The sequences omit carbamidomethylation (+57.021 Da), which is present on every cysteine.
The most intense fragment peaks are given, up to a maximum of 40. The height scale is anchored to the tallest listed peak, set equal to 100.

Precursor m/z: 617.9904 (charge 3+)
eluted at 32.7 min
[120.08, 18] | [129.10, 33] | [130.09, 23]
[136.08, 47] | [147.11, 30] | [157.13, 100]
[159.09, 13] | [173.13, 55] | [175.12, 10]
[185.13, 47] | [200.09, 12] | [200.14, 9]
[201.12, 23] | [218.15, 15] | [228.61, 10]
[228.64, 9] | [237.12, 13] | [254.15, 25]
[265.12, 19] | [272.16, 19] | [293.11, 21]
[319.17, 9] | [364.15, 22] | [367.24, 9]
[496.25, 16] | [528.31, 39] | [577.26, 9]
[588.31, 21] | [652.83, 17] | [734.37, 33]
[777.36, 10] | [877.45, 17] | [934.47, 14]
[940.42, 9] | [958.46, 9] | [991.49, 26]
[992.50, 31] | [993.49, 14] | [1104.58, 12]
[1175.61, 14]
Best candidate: ALSIYEALGGPHDPNVAK, 99%
PTMs: none; Monoisotopic mass: 1850.9527 Da; Mass error: -1.8 ppm; Share of listed intensity explained: 77%; Protein match: Kinesin light chain 3 (KLC3, Q6P597); Organism: Homo sapiens; Order not fixed by the main ion series: A1-L2, P11-D13, P14-V16
Marked peaks:
- y1-18, 129.10
- y1-17, 130.09
- imm(Y), 136.08
- y1, 147.11
- a2, 157.13
- b2, 185.13
- y2-18, 200.14
- y2-17, 201.12
- y2, 218.15
- b3-18, 254.15
- int YE-28, 265.12
- b3, 272.16
- int YE, 293.11
- int YEA, 364.15
- b4-18, 367.24
- y10^2, 496.25
- y5, 528.31
- y12^2, 588.31
- y13^2, 652.83
- y14^2, 734.37
- y8, 877.45
- y9, 934.47
- y10, 991.49
- y10+i, 992.50
- y11, 1104.58
- y12, 1175.61

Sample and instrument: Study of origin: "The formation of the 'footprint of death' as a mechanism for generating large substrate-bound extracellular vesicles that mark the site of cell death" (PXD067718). Source organism: Homo sapiens. Conditions of this sample: strain: A431; treatment: BH3-mimetic cocktail (ABT-737 plus S63845); dose: 2.5 µM ABT-737, 0.5 µM S63845. Digestion: trypsin. Acquisition details: instrument Orbitrap Eclipse, fragmentation HCD.